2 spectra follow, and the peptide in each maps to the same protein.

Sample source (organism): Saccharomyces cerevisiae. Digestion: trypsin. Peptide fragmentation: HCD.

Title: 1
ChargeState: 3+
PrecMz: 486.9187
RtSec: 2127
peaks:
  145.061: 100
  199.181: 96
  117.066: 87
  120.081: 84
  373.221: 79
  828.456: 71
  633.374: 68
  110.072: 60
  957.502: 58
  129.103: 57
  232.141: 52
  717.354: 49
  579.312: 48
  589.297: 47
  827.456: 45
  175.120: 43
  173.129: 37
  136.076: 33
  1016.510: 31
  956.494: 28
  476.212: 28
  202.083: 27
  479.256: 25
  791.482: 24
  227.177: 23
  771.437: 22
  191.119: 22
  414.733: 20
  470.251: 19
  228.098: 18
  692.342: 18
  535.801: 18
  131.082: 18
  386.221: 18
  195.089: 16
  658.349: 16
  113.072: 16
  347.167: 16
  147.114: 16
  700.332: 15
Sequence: SGGTSLEGHFLPTR
Confidence: almost certain, 99%
Interpreted peaks: H immonium (110.072), a2 (117.066), F immonium (120.081), b2 (145.061), y1 (175.120), b3 (202.083), y3 (373.221), y5 (633.374), y7 (827.456), y8 (956.494)

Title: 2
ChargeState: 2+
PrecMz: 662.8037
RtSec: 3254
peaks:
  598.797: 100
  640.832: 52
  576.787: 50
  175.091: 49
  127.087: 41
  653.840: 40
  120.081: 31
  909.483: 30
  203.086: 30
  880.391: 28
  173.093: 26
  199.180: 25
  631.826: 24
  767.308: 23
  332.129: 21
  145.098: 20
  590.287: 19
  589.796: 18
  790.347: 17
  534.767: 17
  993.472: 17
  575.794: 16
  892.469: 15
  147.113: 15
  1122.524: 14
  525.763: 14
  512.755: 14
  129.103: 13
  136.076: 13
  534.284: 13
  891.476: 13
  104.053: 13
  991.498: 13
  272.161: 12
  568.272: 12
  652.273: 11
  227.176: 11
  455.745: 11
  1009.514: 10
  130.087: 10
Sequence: AMELLDENMMK
Confidence: almost certain, 99%
Interpreted peaks: M immonium (104.053), y1-H2O (129.103), y1-NH3 (130.087), y1 (147.113), a2 (175.091), b2 (203.086), b3 (332.129), y6 (767.308), y7 (880.391), y8 (993.472), y9 (1122.524)

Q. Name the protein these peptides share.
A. D-lactate dehydrogenase [cytochrome] 1, mitochondrial (DLD1, P32891).

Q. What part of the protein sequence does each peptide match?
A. SGGTSLEGHFLPTR (181-194), AMELLDENMMK (360-370).

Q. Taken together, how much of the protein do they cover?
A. 4% coverage, from 25 of 587 residues.